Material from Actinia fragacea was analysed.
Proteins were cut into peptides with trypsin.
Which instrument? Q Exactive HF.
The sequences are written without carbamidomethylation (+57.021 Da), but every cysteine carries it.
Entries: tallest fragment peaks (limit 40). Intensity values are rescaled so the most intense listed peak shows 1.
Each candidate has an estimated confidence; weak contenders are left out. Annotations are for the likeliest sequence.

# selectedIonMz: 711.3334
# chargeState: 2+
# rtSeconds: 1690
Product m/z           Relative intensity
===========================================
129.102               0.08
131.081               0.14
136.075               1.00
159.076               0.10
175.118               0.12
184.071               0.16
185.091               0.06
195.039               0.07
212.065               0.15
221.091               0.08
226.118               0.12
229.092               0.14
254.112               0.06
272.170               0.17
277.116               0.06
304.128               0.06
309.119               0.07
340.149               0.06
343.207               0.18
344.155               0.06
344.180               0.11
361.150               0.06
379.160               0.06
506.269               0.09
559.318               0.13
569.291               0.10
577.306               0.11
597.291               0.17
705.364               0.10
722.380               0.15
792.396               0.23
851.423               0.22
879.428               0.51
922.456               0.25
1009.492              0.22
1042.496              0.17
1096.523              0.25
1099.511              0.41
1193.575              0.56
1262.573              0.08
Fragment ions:
imm. Y: 136.08
y1: 175.12
internal PS: 185.09
b2-NH3: 212.07
b2: 229.09
b3-NH3: 309.12
y5: 559.32
y11^2: 597.29
y6: 722.38
y7: 851.42
y8: 922.46
y9: 1009.49
y10: 1096.52
y11: 1193.58
Putative peptide: NNPSSAEYAEIAR [near certain]
Formula: C59H92N18O23
Theoretical neutral mass: 1420.6583 Da
Explained intensity: 50%
Bonds covered: 8 of 12
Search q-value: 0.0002
Source protein: Uncharacterized protein LOC116287767 isoform X1 (LOC116287767, A0A6P8H4F4)
Residues: 262-274
Measured neutral mass: 1420.652 Da
Residues whose order the peaks leave open: A9-A12
Likely also present: SAYGYSSQAYAPR, 2+, precursor 710.83. Ions: b2 159.08, y2 272.17, y3 343.21, b4 379.16, y4 506.27, y5 577.31, y6 705.36, y7 792.40, y8 879.43, y9 1042.50, y10 1099.51, y11 1262.57